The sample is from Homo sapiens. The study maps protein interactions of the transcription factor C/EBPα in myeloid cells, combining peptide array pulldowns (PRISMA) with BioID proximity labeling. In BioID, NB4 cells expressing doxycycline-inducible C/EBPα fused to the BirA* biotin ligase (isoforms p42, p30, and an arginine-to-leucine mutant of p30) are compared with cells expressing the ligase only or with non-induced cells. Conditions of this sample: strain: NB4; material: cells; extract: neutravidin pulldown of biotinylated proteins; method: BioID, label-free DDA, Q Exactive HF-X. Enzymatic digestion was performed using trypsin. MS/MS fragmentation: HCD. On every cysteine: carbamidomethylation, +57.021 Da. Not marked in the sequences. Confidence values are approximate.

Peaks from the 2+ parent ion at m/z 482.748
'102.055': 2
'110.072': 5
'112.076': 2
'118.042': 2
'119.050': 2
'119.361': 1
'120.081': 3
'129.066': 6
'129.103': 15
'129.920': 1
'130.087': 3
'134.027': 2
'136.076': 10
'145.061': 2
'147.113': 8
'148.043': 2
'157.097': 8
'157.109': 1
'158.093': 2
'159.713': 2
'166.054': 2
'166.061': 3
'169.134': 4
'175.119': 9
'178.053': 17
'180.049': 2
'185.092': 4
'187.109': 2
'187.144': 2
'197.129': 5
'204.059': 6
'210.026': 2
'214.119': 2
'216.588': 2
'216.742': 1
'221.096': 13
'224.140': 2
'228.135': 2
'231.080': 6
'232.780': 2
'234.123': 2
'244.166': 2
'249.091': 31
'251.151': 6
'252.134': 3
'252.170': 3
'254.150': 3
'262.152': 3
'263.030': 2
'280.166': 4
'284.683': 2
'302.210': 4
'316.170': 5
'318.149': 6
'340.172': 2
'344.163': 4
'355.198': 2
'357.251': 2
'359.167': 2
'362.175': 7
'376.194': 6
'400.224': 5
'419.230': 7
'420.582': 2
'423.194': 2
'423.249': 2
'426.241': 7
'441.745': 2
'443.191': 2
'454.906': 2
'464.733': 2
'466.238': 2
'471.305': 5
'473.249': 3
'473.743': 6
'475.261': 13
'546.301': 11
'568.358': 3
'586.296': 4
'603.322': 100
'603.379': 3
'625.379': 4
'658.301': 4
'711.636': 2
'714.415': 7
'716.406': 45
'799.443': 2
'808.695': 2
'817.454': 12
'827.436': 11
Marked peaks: internal GA at 129.066 | y1-H2O+ at 157.109 | y1-NH3+ at 158.093 | y1+ at 175.119 | b2-CH4SO+ at 185.092 | internal VN at 214.119 | a2+ at 221.096 | internal GAV at 228.135 | b2-H2O+ at 231.080 | b2+ at 249.091 | y2+ at 262.152 | b3-H2O+ at 344.163 | b4-CH4SO+ at 355.198 | y3-NH3+ at 359.167 | b3+ at 362.175 | y3+ at 376.194 | y8-H2O++ at 400.224 | precursor-H2O++ at 473.743 | y4+ at 475.261 | y5+ at 546.301 | y6-NH3+ at 586.296 | y6+ at 603.322 | y7+ at 716.406 | y8-H2O+ at 799.443 | y8+ at 817.454
Putative peptide: M[Oxidation]TIGAVNSR, probability 0.99
Calculated monoisotopic mass: 963.4808 Da | Cleavages seen: 8 of 8 | Protein match: Avidin (AVD, P02701) | Organism: Gallus gallus | Neutral mass: 963.481 Da | Cleavage: one end was not made by the enzyme | Residues the ladder does not order: none